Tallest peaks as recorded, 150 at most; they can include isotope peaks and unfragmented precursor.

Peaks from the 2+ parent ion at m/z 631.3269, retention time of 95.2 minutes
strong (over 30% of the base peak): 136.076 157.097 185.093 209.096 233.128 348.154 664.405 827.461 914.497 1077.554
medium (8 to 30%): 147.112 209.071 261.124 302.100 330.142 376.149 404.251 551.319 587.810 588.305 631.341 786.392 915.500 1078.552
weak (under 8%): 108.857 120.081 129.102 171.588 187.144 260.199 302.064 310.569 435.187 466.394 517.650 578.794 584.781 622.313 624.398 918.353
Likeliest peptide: SPYSYLFSGIK - 99%
Molecular formula: C61H88N12O17
Calculated monoisotopic mass: 1260.6390 Da
Mass error: +0.2 ppm
Backbone bonds with an ion: 9 of 10
Protein: Peptide ABC transporter substrate-binding protein (BSQ49_02080, A0A3S6QMC4)
Location: 123-133
Precursor neutral mass: 1260.639 Da
Annotated peaks: y(1) at 147.112 | y(2) at 260.199 | y(4) at 404.251 | y(5) at 551.319 | y(6) at 664.405 | y(7) at 827.461 | y(8) at 914.497 | y(9) at 1077.554 | y(10)++ at 587.810 | b(2) at 185.093 | b(3) at 348.154 | b(4) at 435.187 | y(1)-H2O at 129.102 | b(3)-H2O at 330.142 | a(2) at 157.097 | parent-H2O++ at 622.313 | int(PY-CO) at 233.128 | int(PY) at 261.124 | immonium F at 120.081 | immonium Y at 136.076 | y(8) isotope at 915.500 | y(9) isotope at 1078.552

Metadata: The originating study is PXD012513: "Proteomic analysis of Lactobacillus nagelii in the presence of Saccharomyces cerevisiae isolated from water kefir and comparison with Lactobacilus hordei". The sample: organism: Liquorilactobacillus hordei; strain: TMW 1.1822; material: whole culture cells; treatment: none (single culture); time: 10 hour; medium: water kefir medium. Enzyme used for proteolysis: trypsin. Instrument = Q Exactive HF; fragmentation = HCD.